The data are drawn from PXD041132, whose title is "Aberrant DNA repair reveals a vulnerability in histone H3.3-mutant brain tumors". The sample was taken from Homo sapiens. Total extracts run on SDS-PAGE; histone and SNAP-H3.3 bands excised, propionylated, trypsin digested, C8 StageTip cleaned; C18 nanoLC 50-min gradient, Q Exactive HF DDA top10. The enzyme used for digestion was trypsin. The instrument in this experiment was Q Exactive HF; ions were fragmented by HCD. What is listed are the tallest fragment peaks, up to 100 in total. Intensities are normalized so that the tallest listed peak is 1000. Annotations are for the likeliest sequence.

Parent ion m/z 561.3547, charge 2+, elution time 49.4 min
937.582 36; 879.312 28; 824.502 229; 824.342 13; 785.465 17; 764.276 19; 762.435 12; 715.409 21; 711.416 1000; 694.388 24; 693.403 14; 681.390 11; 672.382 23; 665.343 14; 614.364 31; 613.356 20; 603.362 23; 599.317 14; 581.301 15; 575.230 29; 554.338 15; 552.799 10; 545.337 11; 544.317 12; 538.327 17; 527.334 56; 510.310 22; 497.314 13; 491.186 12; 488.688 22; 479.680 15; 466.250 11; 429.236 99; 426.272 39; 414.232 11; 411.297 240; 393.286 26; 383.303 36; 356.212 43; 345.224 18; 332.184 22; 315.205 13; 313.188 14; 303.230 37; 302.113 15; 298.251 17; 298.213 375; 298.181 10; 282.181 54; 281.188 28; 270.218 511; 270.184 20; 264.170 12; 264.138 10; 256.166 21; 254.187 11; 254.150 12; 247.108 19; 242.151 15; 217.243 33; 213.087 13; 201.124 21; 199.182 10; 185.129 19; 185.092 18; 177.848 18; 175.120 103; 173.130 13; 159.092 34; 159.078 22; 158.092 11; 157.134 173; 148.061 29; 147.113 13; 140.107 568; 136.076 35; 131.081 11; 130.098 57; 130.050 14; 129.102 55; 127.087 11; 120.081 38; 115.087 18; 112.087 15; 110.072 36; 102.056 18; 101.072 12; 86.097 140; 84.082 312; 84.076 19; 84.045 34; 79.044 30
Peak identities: 175.120 -> y1, 527.334 -> y4, 264.170 -> y4++, 614.364 -> y5, 711.416 -> y6, 356.212 -> y6++, 824.502 -> y7, 937.582 -> y8, 298.213 -> b2, 411.297 -> b3, 158.092 -> y1-NH3, 510.310 -> y4-NH3, 693.403 -> y6-H2O, 694.388 -> y6-NH3, 281.188 -> b2-NH3, 393.286 -> b3-H2O, 157.134 -> a1, 270.218 -> a2, 383.303 -> a3, 185.092 -> int(PS), 254.187 -> int(PK[Propionyl]-CO), 256.166 -> int(K[Propionyl]A), 282.181 -> int(PK[Propionyl]), 86.097 -> imm. L/I, 112.087 -> imm. R-NH3
Rank 1: K[Propionyl]LIPSPK[Propionyl]AR (probable)
Theoretical neutral mass: 1120.6968 Da
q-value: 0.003
Protein's organism: Homo sapiens
Measured neutral mass: 1120.695 Da
Order not shown by the fragments: P6-A8